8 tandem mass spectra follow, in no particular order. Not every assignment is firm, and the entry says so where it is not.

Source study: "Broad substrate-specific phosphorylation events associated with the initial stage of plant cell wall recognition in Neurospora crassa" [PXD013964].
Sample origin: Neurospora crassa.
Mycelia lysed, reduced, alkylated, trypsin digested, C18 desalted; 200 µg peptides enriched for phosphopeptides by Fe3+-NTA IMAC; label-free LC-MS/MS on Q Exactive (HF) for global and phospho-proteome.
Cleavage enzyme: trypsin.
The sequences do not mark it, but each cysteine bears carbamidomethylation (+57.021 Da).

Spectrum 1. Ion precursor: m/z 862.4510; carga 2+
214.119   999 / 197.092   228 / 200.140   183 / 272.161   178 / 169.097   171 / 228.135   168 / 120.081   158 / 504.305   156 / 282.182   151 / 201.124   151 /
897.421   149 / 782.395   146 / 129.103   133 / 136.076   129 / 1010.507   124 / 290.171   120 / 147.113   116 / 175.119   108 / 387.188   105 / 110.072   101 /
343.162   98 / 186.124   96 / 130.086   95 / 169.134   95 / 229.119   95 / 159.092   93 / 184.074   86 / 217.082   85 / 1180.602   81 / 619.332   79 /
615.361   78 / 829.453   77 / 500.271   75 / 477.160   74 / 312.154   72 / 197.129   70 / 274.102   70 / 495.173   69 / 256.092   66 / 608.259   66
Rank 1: DLNDPVQIVDAIQQR
Est. probability: 90%
PTMs: none | Chemical formula: C73H122N22O26 | Theoretical neutral mass: 1722.8901 Da | Mass error: -1.5 ppm | Backbone bonds with an ion: 6 of 14 | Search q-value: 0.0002
Peak labels:
175.119: y(1)
201.124: a(2)
229.119: b(2)
343.162: b(3)
615.361: y(5)
829.453: y(7)
1180.602: b(11)

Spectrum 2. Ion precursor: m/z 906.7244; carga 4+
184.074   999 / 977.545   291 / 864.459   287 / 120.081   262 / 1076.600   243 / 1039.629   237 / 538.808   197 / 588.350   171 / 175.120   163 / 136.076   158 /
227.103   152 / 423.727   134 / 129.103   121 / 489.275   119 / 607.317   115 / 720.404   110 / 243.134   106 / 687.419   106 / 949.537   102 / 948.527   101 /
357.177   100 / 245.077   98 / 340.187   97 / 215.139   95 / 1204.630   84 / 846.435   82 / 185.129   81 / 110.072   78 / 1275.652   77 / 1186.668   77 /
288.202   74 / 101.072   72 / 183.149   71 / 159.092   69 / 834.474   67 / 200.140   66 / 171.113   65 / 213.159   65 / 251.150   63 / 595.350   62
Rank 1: HLVEGAISGLVLAVADEQATMTAAAQQNFVSNVIR
Est. probability: 90%
PTMs: none | Chemical formula: C157H259N45O51S | Theoretical neutral mass: 3622.8777 Da | Mass error: -2.5 ppm | Backbone bonds with an ion: 14 of 34 | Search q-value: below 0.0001
Peak labels:
101.072: Q immonium
110.072: H immonium
120.081: F immonium
171.113: internal GL
175.120: y(1)
185.129: internal AI
213.159: internal LV
245.077: internal DE
251.150: b(2)
288.202: y(2)
357.177: internal VEGA
423.727: b(9)-H2O++
489.275: b(10)++
538.808: b(11)++
588.350: y(5)
595.350: b(12)++
607.317: b(6)
687.419: y(6)
720.404: b(7)
834.474: y(7)
846.435: b(9)-H2O
864.459: b(9)
948.527: y(8)
949.537: y(8) iso1
977.545: b(10)
1076.600: b(11)
1204.630: y(10)

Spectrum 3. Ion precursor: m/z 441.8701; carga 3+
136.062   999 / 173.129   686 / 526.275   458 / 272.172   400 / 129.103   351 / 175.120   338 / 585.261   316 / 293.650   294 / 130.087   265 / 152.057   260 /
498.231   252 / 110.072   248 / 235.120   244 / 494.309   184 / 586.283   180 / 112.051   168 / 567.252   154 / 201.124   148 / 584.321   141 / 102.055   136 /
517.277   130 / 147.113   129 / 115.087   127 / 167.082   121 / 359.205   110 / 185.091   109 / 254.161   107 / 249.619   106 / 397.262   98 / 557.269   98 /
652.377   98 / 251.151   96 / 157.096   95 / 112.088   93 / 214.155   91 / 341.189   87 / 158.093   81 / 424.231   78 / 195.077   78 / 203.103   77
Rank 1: TTS[Phospho]NSTASPHIK
Est. probability: 35%
Next best: TTSNS[Phospho]TASPHIK - 25%; TTSNST[Phospho]ASPHIK - 10%; TT[Phospho]SNSTASPHIK - 10%
Too few site-determining ions to place the modification firmly.
Peak labels for the leading candidate:
110.072: H immonium
129.103: y(1)-H2O
130.087: y(1)-NH3
147.113: y(1)
185.091: b(2)-H2O
203.103: b(2)
494.309: y(4)
652.377: y(6)

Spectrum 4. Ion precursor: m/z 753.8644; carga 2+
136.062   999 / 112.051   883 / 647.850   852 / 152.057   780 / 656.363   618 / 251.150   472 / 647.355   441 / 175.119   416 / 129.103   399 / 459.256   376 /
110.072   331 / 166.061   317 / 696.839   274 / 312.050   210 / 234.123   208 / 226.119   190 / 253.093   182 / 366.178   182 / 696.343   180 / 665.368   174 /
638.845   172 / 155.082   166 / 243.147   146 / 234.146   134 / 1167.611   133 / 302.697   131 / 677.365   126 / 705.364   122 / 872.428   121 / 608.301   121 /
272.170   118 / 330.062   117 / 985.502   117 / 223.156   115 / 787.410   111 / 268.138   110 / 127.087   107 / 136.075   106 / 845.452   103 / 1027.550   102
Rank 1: IHDS[Phospho]ITVTTPQSK
Est. probability: 40%
Next best: IHDSITVTT[Phospho]PQSK - 20%; IHDSIT[Phospho]VTTPQSK - 15%; IHDSITVT[Phospho]TPQSK - 10%
Too few site-determining ions to place the modification firmly.
Peak labels for the leading candidate:
110.072: H immonium
129.103: y(1)-H2O
223.156: a(2)
234.146: y(2)
251.150: b(2)
366.178: b(3)
459.256: y(4)

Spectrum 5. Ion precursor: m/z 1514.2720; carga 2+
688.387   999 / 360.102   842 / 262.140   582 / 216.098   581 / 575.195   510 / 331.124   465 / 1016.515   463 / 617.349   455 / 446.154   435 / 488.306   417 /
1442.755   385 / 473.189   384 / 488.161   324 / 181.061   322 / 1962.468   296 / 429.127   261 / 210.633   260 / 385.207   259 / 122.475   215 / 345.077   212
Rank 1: SQDDEIGDGTTGVVVLAGALLEQAAELIDK
Est. probability: 90%
PTMs: none | Chemical formula: C129H215N33O50 | Theoretical neutral mass: 3026.5296 Da | Mass error: -0.0 ppm | Backbone bonds with an ion: 9 of 29 | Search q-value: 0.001
Peak labels:
216.098: b(2)
262.140: y(2)
331.124: b(3)
360.102: internal DDE
385.207: internal AAEL
429.127: b(4)-NH3
446.154: b(4)
473.189: internal DDEI
488.161: internal QDDE
488.306: y(4)
575.195: b(5)
617.349: y(5)
688.387: y(6)
1016.515: y(9)

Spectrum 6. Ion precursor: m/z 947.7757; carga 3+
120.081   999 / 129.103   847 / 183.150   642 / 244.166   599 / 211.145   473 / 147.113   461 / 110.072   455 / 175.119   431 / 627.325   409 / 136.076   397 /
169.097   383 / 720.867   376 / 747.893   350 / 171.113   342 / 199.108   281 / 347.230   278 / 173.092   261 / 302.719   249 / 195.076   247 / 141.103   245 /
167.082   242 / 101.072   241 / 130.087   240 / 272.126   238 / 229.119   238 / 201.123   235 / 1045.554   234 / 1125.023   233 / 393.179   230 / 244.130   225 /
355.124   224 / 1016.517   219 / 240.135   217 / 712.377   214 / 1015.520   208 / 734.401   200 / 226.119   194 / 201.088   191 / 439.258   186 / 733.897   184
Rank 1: [Acetyl]-STPT[Phospho]PAASGTAT[Phospho]PIVELNAEEAALSLK
Est. probability: 10%
Next best: [Acetyl]-S[Phospho]TPT[Phospho]PAASGTATPIVELNAEEAALSLK - 5%; [Acetyl]-STPT[Phospho]PAAS[Phospho]GTATPIVELNAEEAALSLK - 5%; [Acetyl]-S[Phospho]T[Phospho]PTPAASGTATPIVELNAEEAALSLK - 5%
Too few site-determining ions to place the modification firmly.
Peak labels for the leading candidate:
129.103: y(1)-H2O
130.087: y(1)-NH3
147.113: y(1)
347.230: y(3)
1045.554: y(10)

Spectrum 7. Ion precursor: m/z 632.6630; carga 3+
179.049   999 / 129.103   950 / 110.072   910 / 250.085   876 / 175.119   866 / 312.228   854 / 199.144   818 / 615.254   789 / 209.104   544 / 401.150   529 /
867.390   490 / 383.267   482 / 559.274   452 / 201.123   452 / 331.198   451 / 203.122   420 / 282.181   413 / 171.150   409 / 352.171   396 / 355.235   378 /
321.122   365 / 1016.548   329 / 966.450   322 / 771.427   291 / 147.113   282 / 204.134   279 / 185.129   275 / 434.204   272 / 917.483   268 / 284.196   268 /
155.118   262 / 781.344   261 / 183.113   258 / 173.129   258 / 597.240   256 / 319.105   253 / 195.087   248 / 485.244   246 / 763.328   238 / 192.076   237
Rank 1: AHGDEGTIVVTKVEEPSK
Est. probability: 90%
PTMs: none | Chemical formula: C81H134N22O30 | Theoretical neutral mass: 1894.9636 Da | Mass error: +1.9 ppm | Backbone bonds with an ion: 6 of 17 | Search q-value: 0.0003
Peak labels:
110.072: H immonium
129.103: y(1)-H2O
147.113: y(1)
209.104: b(2)
331.198: y(3)
763.328: b(8)-H2O
781.344: b(8)
917.483: y(8)
1016.548: y(9)

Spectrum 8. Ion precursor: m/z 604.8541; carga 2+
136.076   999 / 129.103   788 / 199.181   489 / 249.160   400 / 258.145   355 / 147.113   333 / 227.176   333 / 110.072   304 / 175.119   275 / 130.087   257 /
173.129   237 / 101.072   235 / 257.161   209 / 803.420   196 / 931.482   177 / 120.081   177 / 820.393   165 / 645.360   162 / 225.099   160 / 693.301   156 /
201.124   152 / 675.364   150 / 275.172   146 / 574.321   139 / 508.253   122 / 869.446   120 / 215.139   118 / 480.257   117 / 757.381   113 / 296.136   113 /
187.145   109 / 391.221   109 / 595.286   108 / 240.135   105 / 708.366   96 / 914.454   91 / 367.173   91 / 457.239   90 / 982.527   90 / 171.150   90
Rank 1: LLLSHAALDQK
Est. probability: 99%
PTMs: none | Chemical formula: C54H93N15O16 | Theoretical neutral mass: 1207.6925 Da | Mass error: +1.0 ppm | Backbone bonds with an ion: 6 of 10 | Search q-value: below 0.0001
Peak labels:
101.072: Q immonium
110.072: H immonium
129.103: y(1)-H2O
130.087: y(1)-NH3
147.113: y(1)
199.181: a(2)
227.176: b(2)
257.161: y(2)-H2O
258.145: y(2)-NH3
275.172: y(2)
296.136: internal SHA
367.173: internal SHAA
574.321: y(5)
645.360: y(6)
869.446: y(8)
982.527: y(9)